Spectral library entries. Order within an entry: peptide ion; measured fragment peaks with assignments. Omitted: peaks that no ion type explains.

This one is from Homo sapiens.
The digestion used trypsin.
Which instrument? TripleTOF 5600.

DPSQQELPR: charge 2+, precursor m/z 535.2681
#1 (185.0953,30) a2
#2 (213.0836,41) b2
#3 (255.1443,13) y2-NH3
#4 (272.1685,70) y2
#5 (282.1096,28) b3-H2O
#6 (300.1237,22) b3
#7 (371.1931,14) internal QEL
#8 (385.2619,22) y3
#9 (410.1624,22) b4-H2O
#10 (428.1743,22) b4
#11 (477.7443,14) y8(2+)
#12 (496.2914,13) y4-H2O
#13 (526.2693,39) precursor-H2O(2+)
#14 (556.2397,14) b5
#15 (624.3514,16) y5-H2O
#16 (625.3409,24) y5-NH3
#17 (642.3530,100) y5
#18 (685.2811,15) b6
#19 (752.4095,11) y6-H2O
#20 (753.3772,28) y6-NH3
#21 (770.4050,61) y6
#22 (839.4325,29) y7-H2O
#23 (857.4551,75) y7
ID confidence: 0.99

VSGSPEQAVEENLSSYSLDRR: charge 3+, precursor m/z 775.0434
#1 (175.1178,21) y1
#2 (244.1266,17) b3
#3 (314.1950,17) y2-NH3
#4 (331.2208,48) y2
#5 (426.1934,32) internal PEQA
#6 (734.8488,17) y12(2+)
#7 (756.3344,23) b8
#8 (784.3963,22) y13(2+)
#9 (819.9167,68) y14(2+)
#10 (879.4272,26) y7-NH3
#11 (883.9250,26) y15(2+)
#12 (884.4282,43) y15(2+) 13C
#13 (948.4455,27) y16(2+)
#14 (997.0012,100) y17(2+)
#15 (1069.0233,100) y19(2+)
#16 (1103.5000,21) y20-H2O(2+)
#17 (1112.5183,37) y20(2+)
#18 (1451.6550,16) y12-NH3
ID confidence: 0.99

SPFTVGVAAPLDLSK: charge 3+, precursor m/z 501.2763
#1 (84.0790,9) imm K-NH3
#2 (86.0951,12) imm L/I
#3 (120.0802,10) imm F
#4 (129.1024,8) y1-H2O
#5 (234.1465,11) y2
#6 (326.1678,21) internal PLD
#7 (328.1656,9) internal PFT-H2O
#8 (332.1593,7) b3
#9 (336.6982,57) y6(2+)
#10 (346.1771,9) internal PFT
#11 (347.2335,15) y3
#12 (372.2171,11) y7(2+)
#13 (399.2247,6) y8-NH3(2+)
#14 (415.1923,8) b4-H2O
#15 (439.2517,18) internal PLDL
#16 (462.2562,10) y4
#17 (514.2631,16) b5-H2O
#18 (526.3038,7) y11-H2O(2+)
#19 (532.2691,9) b5
#20 (575.3445,18) y5
#21 (589.2864,26) b6
#22 (670.3529,21) b7-H2O
#23 (672.3987,100) y6
#24 (688.3610,51) b7
#25 (741.3830,29) b8-H2O
#26 (743.4204,18) y7
#27 (759.3948,20) b8
#28 (814.4639,32) y8
#29 (830.4384,8) b9
ID confidence: 0.99

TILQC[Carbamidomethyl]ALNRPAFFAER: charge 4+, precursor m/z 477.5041
#1 (86.0990,39) imm L/I
#2 (120.0823,49) imm F
#3 (175.1173,23) y1
#4 (187.1470,70) a2
#5 (215.1389,32) b2
#6 (227.1749,11) internal IL
#7 (328.2206,24) b3
#8 (375.2018,54) y3
#9 (456.2732,15) b4
#10 (522.2770,31) y4
#11 (554.2933,100) y9(2+)
#12 (610.8332,58) y10(2+)
#13 (616.3182,18) b5
#14 (646.3576,32) y11(2+)
#15 (669.3245,15) y5
#16 (717.3652,16) y12-H2O(2+)
#17 (726.3711,39) y12(2+)
#18 (837.4253,39) y7
#19 (903.4714,10) y15(2+)
ID confidence: 0.99